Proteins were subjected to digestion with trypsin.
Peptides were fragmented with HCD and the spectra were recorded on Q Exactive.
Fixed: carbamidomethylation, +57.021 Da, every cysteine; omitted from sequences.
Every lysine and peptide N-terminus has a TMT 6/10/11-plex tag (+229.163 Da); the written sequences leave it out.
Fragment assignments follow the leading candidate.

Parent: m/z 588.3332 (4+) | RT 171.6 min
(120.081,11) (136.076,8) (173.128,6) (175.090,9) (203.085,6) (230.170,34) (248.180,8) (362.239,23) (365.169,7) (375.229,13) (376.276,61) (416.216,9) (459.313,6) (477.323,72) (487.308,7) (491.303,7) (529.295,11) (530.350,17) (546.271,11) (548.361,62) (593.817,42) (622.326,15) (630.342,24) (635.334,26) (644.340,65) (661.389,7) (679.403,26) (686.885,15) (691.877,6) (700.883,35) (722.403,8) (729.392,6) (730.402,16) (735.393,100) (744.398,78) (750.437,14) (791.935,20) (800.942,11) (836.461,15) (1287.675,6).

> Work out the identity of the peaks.
735.39: b(11)-H2O(2+), 744.40: b(11)(2+), 477.32: y(2), 644.34: b(9)(2+), 548.36: y(3), 376.28: y(1), 593.82: b(8)(2+), 700.88: b(10)(2+), 230.17: tag ion, 635.33: b(9)-H2O(2+), 679.40: y(4), 791.94: b(12)-H2O(2+), 530.35: y(3)-H2O, 836.46: b(13)(2+), 750.44: y(5), 800.94: b(12)(2+), 529.30: b(7)(2+), 546.27: b(3), 175.09: internal AM-CO, 661.39: y(4)-H2O, 203.09: internal AM, 691.88: b(10)-H2O(2+), 1287.68: b(9), 459.31: y(2)-H2O

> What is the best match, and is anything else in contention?
NSDRLIEETISIAMATK (confident)

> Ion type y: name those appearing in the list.
y1, y2, y3, y4 and y5.

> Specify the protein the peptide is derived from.
Golgi SNAP receptor complex member 1 (GOSR1, O95249), residues 172 to 188.